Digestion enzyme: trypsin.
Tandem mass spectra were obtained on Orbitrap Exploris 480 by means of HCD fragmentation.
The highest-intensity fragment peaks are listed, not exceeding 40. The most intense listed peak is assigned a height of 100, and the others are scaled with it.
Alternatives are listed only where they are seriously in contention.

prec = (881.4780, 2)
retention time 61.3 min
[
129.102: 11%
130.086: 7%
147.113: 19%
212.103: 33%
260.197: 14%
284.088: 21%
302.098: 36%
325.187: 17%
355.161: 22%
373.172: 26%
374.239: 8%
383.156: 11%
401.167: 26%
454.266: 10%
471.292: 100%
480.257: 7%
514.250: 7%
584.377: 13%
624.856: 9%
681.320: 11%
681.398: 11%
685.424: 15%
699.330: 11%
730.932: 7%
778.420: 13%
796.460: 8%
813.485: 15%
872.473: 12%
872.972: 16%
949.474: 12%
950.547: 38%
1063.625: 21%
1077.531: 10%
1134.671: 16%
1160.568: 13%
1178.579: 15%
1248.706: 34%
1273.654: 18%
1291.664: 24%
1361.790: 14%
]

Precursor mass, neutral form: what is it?
Taking the proton mass 1.00728 off the m/z and then multiplying by 2 gives 1760.941 Da.

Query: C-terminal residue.
Lysine, written K.

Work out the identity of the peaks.
y1 +K (147.11); y2 +I (260.20); y3 +N (374.24); y4 +P (471.29); y5 +L (584.38); y6 +T (685.42); y7 +Q (813.49); y8 +H (950.55); y9 +L (1063.63); y10 +A (1134.67); y11 +N (1248.71); y11++ (624.86); y12 +L (1361.79); y12++ (681.40); y13++ +V (730.93); b3 +EGD (302.10); b4 +V (401.17); b5 +L (514.25); b7 +NA (699.33); b9 +LH (949.47); b10 +Q (1077.53); b11 +T (1178.58); b12 +L (1291.66); y1-H2O (129.10); y1-NH3 (130.09); y4-NH3 (454.27); y7-NH3 (796.46); b3-H2O (284.09); b4-H2O (383.16); b7-H2O (681.32); b11-H2O (1160.57); b12-H2O (1273.65); a4 (373.17); p-H2O++ (872.47); p-NH3++ (872.97); int. PN (212.10); int. LPN (325.19); int. LHQT (480.26)

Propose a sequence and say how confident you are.
EGDVLNALHQTLPNIK (prob. 0.99)

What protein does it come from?
UbiD family decarboxylase (GQ588_10250, A0A857DJ56), residues 309 to 324.

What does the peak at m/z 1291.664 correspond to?
What appears at m/z 1291.664 is b12, namely the first 12 residues (EGDVLNALHQTL), charge 1+.

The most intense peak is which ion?
Peak m/z 471.292 -> y4: the last 4 residues (PNIK), charge 1+.